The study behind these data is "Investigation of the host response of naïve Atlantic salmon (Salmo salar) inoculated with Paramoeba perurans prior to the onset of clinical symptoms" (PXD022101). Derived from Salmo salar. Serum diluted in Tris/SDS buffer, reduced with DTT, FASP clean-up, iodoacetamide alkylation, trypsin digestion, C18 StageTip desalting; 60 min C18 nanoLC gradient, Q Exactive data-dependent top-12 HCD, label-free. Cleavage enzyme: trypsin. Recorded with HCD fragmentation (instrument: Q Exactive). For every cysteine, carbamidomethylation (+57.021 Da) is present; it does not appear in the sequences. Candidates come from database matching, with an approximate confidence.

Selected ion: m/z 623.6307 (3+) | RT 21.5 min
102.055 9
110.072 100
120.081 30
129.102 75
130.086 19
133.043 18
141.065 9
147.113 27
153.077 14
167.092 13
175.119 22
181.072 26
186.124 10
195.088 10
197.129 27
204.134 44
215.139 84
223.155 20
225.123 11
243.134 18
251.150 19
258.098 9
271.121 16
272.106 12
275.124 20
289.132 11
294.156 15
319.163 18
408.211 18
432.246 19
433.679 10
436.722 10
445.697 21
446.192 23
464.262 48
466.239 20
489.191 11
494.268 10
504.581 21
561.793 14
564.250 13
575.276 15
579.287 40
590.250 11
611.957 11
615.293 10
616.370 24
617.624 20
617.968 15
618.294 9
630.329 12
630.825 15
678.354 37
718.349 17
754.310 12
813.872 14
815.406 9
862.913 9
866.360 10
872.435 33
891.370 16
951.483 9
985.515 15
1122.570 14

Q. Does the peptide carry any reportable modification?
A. No.

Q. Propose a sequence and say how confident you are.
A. ELDDHHHLGHVDAAFR
Posterior probability: 0.99

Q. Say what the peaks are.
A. 175.119 y(1); 464.262 y(4); 579.287 y(5); 678.354 y(6); 815.406 y(7); 408.211 y(7)^2+; 872.435 y(8); 436.722 y(8)^2+; 985.515 y(9); 1122.570 y(10); 561.793 y(10)^2+; 630.329 y(11)^2+; 504.581 y(13)^3+; 813.872 y(14)^2+; 243.134 b(2); 225.123 b(2)-H2O; 866.360 b(7)-H2O; 433.679 b(7)-H2O^2+; 102.055 a(1); 215.139 a(2); 617.624 parent-H2O^3+; 167.092 internal-GH-CO; 195.088 internal-GH; 223.155 internal-HL-CO; 251.150 internal-HL; 275.124 internal-HH; 294.156 internal-GHV; 110.072 immonium H; 120.081 immonium F; 630.825 y(11)^2+ M+1